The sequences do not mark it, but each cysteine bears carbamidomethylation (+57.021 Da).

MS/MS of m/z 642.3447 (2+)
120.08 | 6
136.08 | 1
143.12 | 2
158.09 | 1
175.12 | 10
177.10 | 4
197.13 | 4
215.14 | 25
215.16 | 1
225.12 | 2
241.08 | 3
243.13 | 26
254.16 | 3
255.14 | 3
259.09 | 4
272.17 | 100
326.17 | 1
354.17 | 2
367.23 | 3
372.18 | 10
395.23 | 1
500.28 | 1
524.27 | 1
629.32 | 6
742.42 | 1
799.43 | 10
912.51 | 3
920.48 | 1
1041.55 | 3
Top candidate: LEELGIELDPR (firm)
Modified residues: none
Molecular formula: C56H94N14O20
Precursor error: -1.6 ppm
Order not fixed by the main ion series: L1-E2, G5-I6, L8-D9
Peak labels: 175.12 y1, 272.17 y2, 500.28 y4, 629.32 y5, 799.43 y7, 912.51 y8, 1041.55 y9, 243.13 b2, 372.18 b3, 158.09 y1-NH3, 254.16 y2-H2O, 255.14 y2-NH3, 225.12 b2-H2O, 354.17 b3-H2O, 524.27 b5-H2O, 215.14 a2, 241.08 internal EE-H2O, 259.09 internal EE, 326.17 internal LDP

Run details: Sample origin: Homo sapiens. The data were collected using HCD fragmentation.